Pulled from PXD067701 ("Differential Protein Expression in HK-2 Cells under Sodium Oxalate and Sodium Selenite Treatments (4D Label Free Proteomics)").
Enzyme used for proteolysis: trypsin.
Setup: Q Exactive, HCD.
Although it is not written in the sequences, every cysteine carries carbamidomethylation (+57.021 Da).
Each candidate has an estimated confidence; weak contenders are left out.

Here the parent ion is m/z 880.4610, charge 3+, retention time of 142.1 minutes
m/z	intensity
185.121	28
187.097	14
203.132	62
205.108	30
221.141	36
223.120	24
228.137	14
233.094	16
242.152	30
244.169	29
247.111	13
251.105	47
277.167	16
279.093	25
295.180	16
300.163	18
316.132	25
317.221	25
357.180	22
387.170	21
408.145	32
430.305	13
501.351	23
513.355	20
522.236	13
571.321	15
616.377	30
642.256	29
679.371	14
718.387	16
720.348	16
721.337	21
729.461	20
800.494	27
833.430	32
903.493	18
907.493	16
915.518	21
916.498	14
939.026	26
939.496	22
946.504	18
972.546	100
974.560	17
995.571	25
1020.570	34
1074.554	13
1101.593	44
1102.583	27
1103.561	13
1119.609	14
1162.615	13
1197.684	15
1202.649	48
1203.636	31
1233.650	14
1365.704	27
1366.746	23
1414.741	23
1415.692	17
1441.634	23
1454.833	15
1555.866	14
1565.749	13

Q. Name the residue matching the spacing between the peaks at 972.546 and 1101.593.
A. The difference is 129.047, which corresponds to glutamate (E), residue mass 129.043.

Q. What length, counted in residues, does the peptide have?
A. A total of 24 residues.

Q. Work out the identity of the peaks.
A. y3 at 317.221, y4 at 430.305, y5 at 501.351, y6 at 616.377, y7 at 729.461, y8 at 800.494, y9 at 915.518, y10 at 972.546, y11 at 1101.593, y12 at 1202.649, y13 at 1365.704, y15 at 1565.749, y22++ at 1162.615, b2 at 316.132, b3 at 387.170, b6 at 720.348, b7 at 833.430, b8 at 946.504, b9 at 1074.554, int ALG at 242.152, int GDAL at 357.180

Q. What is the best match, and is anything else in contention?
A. WEAYLGLLQAEYTEGDALDALGLK
Assignment confidence: near certain
Close rivals: none close

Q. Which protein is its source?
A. DNA-directed RNA polymerases I, II, and III subunit RPABC5 (POLR2L, P62875), residues 18 to 41.

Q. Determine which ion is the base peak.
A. m/z 972.546 is due to y10, that is, the last 10 residues (GDALDALGLK), charge 1+.

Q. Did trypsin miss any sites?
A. Missed cleavages: none.